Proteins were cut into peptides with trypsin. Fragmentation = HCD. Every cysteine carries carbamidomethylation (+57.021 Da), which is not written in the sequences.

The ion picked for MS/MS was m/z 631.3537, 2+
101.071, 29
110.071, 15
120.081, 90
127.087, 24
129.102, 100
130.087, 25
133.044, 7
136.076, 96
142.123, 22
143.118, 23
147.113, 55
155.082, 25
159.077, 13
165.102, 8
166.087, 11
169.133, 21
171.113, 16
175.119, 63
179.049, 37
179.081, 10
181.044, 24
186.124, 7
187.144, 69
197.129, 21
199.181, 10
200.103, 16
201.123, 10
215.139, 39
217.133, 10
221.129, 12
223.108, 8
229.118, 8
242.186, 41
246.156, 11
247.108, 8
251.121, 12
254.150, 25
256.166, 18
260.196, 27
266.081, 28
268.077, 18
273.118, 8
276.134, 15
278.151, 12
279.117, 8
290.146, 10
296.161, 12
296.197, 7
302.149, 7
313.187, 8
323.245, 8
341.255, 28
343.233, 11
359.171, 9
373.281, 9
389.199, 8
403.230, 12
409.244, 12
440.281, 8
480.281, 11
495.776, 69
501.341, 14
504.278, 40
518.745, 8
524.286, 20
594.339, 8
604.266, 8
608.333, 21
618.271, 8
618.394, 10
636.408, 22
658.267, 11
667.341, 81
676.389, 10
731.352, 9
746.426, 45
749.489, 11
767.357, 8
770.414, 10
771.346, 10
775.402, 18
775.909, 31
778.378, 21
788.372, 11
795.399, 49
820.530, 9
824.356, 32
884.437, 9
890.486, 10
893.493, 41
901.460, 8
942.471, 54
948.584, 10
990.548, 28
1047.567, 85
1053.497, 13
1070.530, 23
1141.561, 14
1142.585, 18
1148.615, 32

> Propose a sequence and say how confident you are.
ITGPFNMQIIK - secure

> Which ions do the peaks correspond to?
101.071 -> Q immonium | 120.081 -> F immonium | 129.102 -> y1-H2O | 130.087 -> y1-NH3 | 147.113 -> y1 | 187.144 -> a2 | 197.129 -> b2-H2O | 215.139 -> b2 | 242.186 -> y2-H2O | 254.150 -> b3-H2O | 260.196 -> y2 | 302.149 -> GPF internal | 359.171 -> PFN internal | 373.281 -> y3 | 495.776 -> y8 2+ | 501.341 -> y4 | 524.286 -> y9 2+ | 618.271 -> PFNMQ internal | 731.352 -> PFNMQI internal | 746.426 -> y6 | 893.493 -> y7 | 990.548 -> y8 | 1047.567 -> y9 | 1148.615 -> y10

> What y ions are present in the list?
y1, y2, y3, y4, y6, y7, y8, y9 and y10.

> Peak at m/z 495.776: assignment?
m/z 495.776, ion y8 2+, the last 8 residues (PFNMQIIK), charge 2+.

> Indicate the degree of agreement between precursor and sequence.
The theoretical value, m/z 631.3523, yields a relative error of +2.2 ppm.